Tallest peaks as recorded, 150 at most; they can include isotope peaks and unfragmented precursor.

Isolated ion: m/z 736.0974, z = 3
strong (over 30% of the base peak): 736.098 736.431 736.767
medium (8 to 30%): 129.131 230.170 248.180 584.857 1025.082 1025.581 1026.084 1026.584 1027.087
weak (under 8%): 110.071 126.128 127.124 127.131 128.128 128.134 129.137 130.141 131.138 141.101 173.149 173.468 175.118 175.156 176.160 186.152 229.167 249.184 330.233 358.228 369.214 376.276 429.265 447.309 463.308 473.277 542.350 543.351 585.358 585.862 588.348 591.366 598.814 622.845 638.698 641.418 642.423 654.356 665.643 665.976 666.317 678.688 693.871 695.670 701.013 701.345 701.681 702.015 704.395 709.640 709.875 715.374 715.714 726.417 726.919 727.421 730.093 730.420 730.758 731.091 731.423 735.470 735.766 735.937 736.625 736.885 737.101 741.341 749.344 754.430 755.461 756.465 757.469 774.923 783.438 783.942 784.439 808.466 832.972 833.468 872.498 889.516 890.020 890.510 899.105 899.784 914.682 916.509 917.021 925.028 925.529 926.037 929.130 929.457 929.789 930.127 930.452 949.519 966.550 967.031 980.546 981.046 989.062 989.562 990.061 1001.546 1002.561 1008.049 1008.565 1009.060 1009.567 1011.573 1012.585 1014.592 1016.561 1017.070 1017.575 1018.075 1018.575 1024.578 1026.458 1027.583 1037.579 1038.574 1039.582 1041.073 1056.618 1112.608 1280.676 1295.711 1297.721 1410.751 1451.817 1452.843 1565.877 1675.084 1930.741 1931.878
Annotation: 126.128 [reporter]; 127.124 [reporter]; 127.131 [reporter]; 128.128 [reporter]; 128.134 [reporter]; 129.131 [reporter]; 129.137 [reporter]; 130.141 [reporter]; 131.138 [reporter]; 230.170 [tag ion]; 330.233 [a1]; 358.228 [b1]; 376.276 [y1]; 429.265 [b2]; 463.308 [y2]; 542.350 [b3]; 543.351 [b3 13C]; 591.366 [y3]; 641.418 [b4]; 642.423 [b4 13C]; 726.417 [y8++]; 726.919 [y8++ 13C]; 727.421 [y8++ 13C2]; 730.093 [prec-H2O+++]; 730.420 [prec-NH3+++]; 730.758 [prec-NH3+++ 13C]; 731.091 [prec-NH3+++ 13C2]; 731.423 [prec-NH3+++ 13C3]; 736.098 [prec+++]; 736.431 [prec+++ 13C]; 736.767 [prec+++ 13C2]; 737.101 [prec+++ 13C3]; 754.430 [y4]; 755.461 [b5]; 756.465 [b5 13C]; 757.469 [b5 13C2]; 774.923 [y9-NH3++]; 783.438 [y9++]; 783.942 [y9++ 13C]; 784.439 [y9++ 13C2]; 808.466 [b10++]; 832.972 [y10++]; 833.468 [y10++ 13C]; 872.498 [b11++]; 889.516 [y11++]; 890.020 [y11++ 13C]; 916.509 [y12-NH3++]; 925.028 [y12++]; 925.529 [y12++ 13C]; 926.037 [y12++ 13C2]; 1451.817 [y8]; 1452.843 [b9]; 1565.877 [y9]
Top candidate: (+229.16)-QALVNPAD(+57.02)K(+229.16)YQSK(+229.16) (prob. 70%)
Measured neutral mass: 2205.270 Da

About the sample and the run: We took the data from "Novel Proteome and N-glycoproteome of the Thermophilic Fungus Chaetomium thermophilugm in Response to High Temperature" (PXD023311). Species sampled: Thermochaetoides thermophila. Experimental condition: strain: CGMCC 3.17990; material: mycelium; medium: CCM medium; time: 3 days growth; temperature: 30, 50 and 55 °C mixed in one TMT set; fraction: 15. Proteolysis was carried out with trypsin. These are HCD spectra acquired on Q Exactive Plus.